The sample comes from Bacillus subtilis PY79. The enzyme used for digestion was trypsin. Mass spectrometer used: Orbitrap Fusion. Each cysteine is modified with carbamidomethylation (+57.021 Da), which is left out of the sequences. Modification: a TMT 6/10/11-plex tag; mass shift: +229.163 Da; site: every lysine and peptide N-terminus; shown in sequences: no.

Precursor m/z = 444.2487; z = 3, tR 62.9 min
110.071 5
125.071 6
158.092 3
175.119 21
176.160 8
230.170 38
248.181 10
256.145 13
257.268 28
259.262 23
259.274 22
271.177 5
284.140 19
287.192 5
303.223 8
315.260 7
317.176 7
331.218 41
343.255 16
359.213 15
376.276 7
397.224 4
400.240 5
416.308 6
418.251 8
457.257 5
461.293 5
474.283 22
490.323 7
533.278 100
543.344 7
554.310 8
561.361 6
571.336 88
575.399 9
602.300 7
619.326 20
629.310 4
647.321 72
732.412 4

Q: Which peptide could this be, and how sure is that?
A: {"TSDNIPWLR": "firm"}

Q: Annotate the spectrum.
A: [(175.119, "y1"), (474.283, "y3"), (571.336, "y4"), (331.218, "b1"), (418.251, "b2"), (533.278, "b3"), (647.321, "b4"), (158.092, "y1-NH3"), (271.177, "y2-NH3"), (554.310, "y4-NH3"), (400.240, "b2-H2O"), (629.310, "b4-H2O"), (303.223, "a1"), (619.326, "a4"), (256.145, "internal PW-CO"), (284.140, "internal PW"), (397.224, "internal IPW"), (230.170, "whole tag")]